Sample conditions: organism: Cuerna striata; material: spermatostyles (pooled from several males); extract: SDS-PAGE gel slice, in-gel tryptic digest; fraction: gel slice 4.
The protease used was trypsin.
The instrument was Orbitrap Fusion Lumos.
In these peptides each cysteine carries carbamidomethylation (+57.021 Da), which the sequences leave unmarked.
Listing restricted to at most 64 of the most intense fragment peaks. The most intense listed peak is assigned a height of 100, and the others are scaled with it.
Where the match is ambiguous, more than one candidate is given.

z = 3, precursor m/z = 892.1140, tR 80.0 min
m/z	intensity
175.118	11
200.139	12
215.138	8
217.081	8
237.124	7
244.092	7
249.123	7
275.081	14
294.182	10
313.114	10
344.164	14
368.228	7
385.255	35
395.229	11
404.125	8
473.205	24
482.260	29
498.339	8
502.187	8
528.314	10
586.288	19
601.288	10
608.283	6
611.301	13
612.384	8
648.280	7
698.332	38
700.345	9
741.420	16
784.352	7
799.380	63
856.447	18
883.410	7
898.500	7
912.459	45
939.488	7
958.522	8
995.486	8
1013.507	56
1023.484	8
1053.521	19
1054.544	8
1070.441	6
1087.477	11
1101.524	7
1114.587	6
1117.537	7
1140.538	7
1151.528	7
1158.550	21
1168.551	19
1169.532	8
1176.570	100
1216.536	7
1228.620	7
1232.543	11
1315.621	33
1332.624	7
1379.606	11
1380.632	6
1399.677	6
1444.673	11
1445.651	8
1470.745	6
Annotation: 1176.570 -> y10 | 799.380 -> y7 | 1013.507 -> y9 | 912.459 -> y8 | 698.332 -> y6 | 1315.621 -> y12-NH3 | 482.260 -> y4 | 473.205 -> internal PVM(+15.99)E | 1158.550 -> y10-H2O | 586.288 -> internal PVM(+15.99)EL | 344.164 -> internal PVM(+15.99) | 611.301 -> y5 | 200.139 -> internal AK | 395.229 -> y3 | 294.182 -> y2 | 700.345 -> b13^2 | 995.486 -> y9-H2O | 217.081 -> internal SE | 215.138 -> internal TL | 244.092 -> internal EN | 1228.620 -> b11 | 249.123 -> internal TF | 898.500 -> b8 | 1140.538 -> b21^2 | 1114.587 -> b10 | 1399.677 -> b13
First choice: LAKPVM(+15.99)ELSENNGVYTLTSESTFK
Probability: 0.99
PTMs: oxidation on M6; Theoretical neutral mass: 2673.3207 Da; Mass error: -0.2 ppm; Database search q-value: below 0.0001; Protein match: Fatty acid-binding protein, muscle (g.19234, A0A1B6FBH7); Protein positions: 70-93